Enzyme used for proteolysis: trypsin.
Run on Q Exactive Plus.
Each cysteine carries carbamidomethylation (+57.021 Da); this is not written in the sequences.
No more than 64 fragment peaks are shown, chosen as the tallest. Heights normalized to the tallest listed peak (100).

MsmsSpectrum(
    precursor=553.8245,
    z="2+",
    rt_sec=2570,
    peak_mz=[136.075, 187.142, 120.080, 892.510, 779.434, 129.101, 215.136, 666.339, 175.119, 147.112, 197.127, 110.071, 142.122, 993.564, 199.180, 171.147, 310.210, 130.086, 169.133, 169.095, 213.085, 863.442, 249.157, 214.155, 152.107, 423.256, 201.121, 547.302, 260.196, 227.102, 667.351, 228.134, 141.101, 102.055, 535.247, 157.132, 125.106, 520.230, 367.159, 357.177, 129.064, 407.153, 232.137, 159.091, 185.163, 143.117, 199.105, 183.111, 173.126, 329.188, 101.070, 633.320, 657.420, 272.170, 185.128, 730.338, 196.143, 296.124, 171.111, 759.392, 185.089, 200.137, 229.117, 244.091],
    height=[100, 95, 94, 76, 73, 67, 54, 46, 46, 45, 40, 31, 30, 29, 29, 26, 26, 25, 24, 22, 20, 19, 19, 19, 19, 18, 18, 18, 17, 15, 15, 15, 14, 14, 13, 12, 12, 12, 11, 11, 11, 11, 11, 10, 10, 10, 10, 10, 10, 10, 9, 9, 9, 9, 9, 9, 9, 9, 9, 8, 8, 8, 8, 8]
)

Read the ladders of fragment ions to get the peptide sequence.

The precursor at m/z 553.8245 with charge 2+ has a neutral mass of 1105.634 Da.

y ions, from the C-terminus, starting at water plus a proton (19.018):
y1 147.112: +128.094 = K
y2 260.196: +113.084 = L/I
y3 423.256: +163.060 = Y
y5 666.339: +243.083 = a gap that could be D + Q, or E + N, or G + W
y6 779.434: +113.095 = L/I
y7 892.510: +113.076 = L/I
y8 993.564: +101.054 = T
Beyond the last y ion, up to the whole peptide (MH+): 113.08 = L/I

From these steps alone: LTLL(243.083 Da)YLK. Leu and Ile weigh the same, so both are written L.

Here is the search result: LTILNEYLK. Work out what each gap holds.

243.083 Da is NE, whose residues add up to 243.086.
Its calculated mass is 1105.638 Da, and the precursor gives 1105.634.

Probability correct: 99%
Ion assignments: 102.055 [immonium E]; 129.101 [y1-H2O]; 130.086 [y1-NH3]; 136.075 [immonium Y]; 147.112 [y1]; 187.142 [a2]; 197.127 [b2-H2O]; 200.137 [int LN-CO]; 215.136 [b2]; 228.134 [int LN]; 244.091 [int NE]; 260.196 [y2]; 310.210 [b3-H2O]; 357.177 [int LNE]; 407.153 [int NEY]; 423.256 [y3]; 666.339 [y5]; 667.351 [b6-NH3]; 779.434 [y6]; 892.510 [y7]; 993.564 [y8]